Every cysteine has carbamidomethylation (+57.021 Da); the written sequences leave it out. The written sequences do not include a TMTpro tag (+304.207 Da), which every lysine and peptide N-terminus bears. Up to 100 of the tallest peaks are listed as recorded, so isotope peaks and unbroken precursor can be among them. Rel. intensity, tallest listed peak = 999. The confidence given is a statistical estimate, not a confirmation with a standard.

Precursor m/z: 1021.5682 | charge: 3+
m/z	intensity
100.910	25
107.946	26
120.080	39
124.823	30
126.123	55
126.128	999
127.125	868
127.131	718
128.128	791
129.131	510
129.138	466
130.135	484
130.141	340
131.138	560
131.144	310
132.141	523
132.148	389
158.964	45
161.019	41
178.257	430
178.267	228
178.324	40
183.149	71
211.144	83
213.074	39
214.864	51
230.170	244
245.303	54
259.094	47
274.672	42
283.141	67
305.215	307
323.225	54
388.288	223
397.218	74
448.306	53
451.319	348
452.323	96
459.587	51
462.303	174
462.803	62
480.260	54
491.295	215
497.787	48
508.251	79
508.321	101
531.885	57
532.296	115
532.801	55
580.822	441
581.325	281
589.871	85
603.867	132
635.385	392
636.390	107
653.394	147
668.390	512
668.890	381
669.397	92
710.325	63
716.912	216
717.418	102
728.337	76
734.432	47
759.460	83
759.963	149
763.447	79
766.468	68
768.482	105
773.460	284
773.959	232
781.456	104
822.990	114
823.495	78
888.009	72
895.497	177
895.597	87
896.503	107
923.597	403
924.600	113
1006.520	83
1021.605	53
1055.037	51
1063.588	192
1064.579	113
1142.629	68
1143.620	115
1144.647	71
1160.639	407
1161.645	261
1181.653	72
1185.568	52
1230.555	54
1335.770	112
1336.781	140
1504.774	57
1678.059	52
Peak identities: 451.32 = y1, 653.39 = y2, 781.46 = y3, 895.50 = y4, 1063.59 = y6, 532.30 = y6++, 1160.64 = y7, 580.82 = y7++, 491.30 = b1, 923.60 = b2, 462.30 = b2++, 603.87 = b4++, 1335.77 = b5, 668.39 = b5++, 716.91 = b6++, 773.46 = b7++, 822.99 = b8++, 635.39 = y2-H2O, 763.45 = y3-H2O, 1143.62 = y7-NH3, 895.60 = a2, 183.15 = int. PL-CO, 211.14 = int. PL, 259.09 = int. EE, 283.14 = int. PAN, 508.25 = int. PPANQ, 710.33 = int. PPANQW(ox), 305.22 = intact tag, 126.12 = reporter, 126.13 = reporter, 127.13 = reporter, 127.13 = reporter, 128.13 = reporter, 129.13 = reporter, 129.14 = reporter, 130.14 = reporter, 130.14 = reporter, 131.14 = reporter, 131.14 = reporter, 132.14 = reporter, 132.15 = reporter, 452.32 = y1 isotope, 462.80 = b2++ isotope, 532.80 = y6++ isotope, 581.33 = y7++ isotope, 636.39 = y2-H2O isotope, 668.89 = b5++ isotope, 669.40 = b5++ 2nd isotope, 717.42 = b6++ isotope, 773.96 = b7++ isotope, 823.50 = b8++ isotope, 896.50 = y4 isotope, 924.60 = b2 isotope, 1161.65 = y7 isotope, 1336.78 = b5 isotope
Suggested sequence: WKPWEPLVEEPPANQW(ox)K (fairly confident, 90%)
PTMs: oxidation on W16; Chemical formula: C127[13C]21H219N27[15N]6O36; Cleavages seen: 13 of 16; Protein: NADH dehydrogenase [ubiquinone] 1 alpha subcomplex subunit 5 (Ndufa5, Q9CPP6); Residues: 97-113; Neutral mass: 3061.683 Da

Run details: Species sampled: Mus musculus. Digestion of the proteins employed trypsin. Spectra were recorded on Orbitrap Fusion Lumos using HCD fragmentation.